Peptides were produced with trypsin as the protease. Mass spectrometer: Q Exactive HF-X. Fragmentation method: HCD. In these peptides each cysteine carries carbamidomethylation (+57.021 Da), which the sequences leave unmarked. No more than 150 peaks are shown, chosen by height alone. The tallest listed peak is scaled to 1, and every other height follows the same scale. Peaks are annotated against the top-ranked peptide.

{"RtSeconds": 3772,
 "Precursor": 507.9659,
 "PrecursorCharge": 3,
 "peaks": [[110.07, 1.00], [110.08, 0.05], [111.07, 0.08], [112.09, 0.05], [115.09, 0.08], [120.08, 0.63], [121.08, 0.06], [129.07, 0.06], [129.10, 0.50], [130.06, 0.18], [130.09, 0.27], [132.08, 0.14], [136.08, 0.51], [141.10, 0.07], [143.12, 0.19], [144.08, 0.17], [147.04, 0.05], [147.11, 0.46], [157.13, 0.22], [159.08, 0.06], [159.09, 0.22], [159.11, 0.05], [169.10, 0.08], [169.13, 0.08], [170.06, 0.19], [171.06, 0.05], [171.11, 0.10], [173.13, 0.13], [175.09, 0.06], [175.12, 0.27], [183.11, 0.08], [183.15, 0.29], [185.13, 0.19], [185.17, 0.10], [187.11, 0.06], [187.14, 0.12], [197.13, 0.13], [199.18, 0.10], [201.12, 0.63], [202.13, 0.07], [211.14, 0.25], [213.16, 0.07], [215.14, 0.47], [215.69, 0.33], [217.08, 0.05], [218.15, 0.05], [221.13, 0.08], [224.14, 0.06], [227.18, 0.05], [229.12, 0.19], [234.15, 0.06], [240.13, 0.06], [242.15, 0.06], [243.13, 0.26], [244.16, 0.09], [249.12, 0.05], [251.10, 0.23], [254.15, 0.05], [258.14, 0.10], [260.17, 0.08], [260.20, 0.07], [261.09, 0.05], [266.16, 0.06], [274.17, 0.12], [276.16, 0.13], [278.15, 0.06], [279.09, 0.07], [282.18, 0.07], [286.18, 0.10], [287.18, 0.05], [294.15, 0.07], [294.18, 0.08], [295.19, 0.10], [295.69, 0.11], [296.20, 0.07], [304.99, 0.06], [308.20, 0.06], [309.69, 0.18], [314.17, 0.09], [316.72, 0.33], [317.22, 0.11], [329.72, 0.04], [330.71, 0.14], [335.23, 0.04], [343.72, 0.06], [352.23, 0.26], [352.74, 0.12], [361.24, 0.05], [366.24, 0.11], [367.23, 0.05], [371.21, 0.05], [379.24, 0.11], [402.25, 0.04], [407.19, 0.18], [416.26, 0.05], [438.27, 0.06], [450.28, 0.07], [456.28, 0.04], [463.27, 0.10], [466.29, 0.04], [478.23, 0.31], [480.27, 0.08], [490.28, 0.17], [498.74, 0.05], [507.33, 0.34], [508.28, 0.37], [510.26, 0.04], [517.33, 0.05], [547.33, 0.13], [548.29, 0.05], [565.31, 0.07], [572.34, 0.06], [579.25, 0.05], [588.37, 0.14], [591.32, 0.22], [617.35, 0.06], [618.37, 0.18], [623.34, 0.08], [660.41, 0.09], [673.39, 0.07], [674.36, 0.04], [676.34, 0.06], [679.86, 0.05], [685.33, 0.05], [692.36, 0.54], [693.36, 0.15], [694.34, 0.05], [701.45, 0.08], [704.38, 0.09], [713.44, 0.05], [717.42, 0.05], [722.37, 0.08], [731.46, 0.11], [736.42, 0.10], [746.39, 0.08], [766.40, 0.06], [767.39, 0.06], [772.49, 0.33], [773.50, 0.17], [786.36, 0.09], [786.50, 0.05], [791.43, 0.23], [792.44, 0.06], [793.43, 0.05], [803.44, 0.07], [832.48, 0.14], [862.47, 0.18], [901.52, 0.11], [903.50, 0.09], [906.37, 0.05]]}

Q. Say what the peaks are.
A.
y1: 147.11
y2: 276.16
y3: 407.19
y4: 478.23
y5: 591.32
y6: 692.36
y7: 791.43
y8: 862.47
b2: 266.16
b3: 379.24
b5: 547.33
b5 2+: 274.17
b6 2+: 330.71
b7: 731.46
b7 2+: 366.24
b9 2+: 466.29
y1-H2O: 129.10
y1-NH3: 130.09
y2-H2O: 258.14
b3-H2O: 361.24
b7-H2O: 713.44
internal-IPA: 282.18
internal-TLA: 286.18
immonium H: 110.07
immonium H M+1: 111.07
internal-TLA M+1: 287.18
y6 M+1: 693.36
y7 M+1: 792.44
y7 M+2: 793.43

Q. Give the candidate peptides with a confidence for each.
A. HKIPALAVTLAMEK, 0.99

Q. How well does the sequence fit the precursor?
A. m/z (calc) = 507.9656; error = +0.7 ppm.

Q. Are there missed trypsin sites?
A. The count is 1, after K2.

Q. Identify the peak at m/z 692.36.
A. Identity of m/z 692.36: y6 - the last 6 residues (TLAMEK), charge 1+.

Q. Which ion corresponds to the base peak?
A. The peak at m/z 110.07 is assigned to immonium H, which represents the immonium ion of histidine.